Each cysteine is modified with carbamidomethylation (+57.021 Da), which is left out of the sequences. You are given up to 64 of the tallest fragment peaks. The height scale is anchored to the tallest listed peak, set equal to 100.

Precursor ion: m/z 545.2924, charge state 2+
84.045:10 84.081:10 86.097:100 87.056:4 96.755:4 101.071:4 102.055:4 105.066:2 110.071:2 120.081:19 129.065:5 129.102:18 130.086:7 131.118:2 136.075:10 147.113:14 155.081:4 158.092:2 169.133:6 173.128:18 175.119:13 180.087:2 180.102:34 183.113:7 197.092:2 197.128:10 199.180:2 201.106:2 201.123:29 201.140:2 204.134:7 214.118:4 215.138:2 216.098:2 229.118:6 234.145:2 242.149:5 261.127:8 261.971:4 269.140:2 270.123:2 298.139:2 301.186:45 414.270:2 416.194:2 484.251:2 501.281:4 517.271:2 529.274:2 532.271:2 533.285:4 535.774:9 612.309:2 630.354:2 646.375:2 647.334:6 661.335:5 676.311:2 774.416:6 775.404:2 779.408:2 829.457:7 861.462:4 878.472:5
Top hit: IM[Oxidation]GPNFIPGK 99%
Chemical formula: C50H80N12O13S
Monoisotopic mass: 1088.5689 Da
Precursor error: +1.3 ppm
Bonds covered: 5 of 9
Protein match: Tr-type G domain-containing protein (TRIADDRAFT_37398, B3RSP1)
Protein positions: 399-408
Observed mass: 1088.570 Da
Ion assignments:
84.081 Imm-K-NH3
86.097 Imm-L/I
87.056 Imm-N
120.081 Imm-F
129.102 y1-H2O+
130.086 y1-NH3+
147.113 y1+
155.081 int GP
197.128 b2-CH4SO+
204.134 y2+
261.127 b2+
301.186 y3+
414.270 y4+
416.194 int GPNF
612.309 b6-CH4SO+
676.311 b6+
829.457 y8+

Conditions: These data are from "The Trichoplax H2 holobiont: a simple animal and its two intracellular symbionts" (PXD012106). Sampled organism(s): Trichoplax sp. H2. Recorded for this sample: material: whole animals. The proteins were cleaved with trypsin. Instrument used: Q Exactive. Fragmentation used: HCD.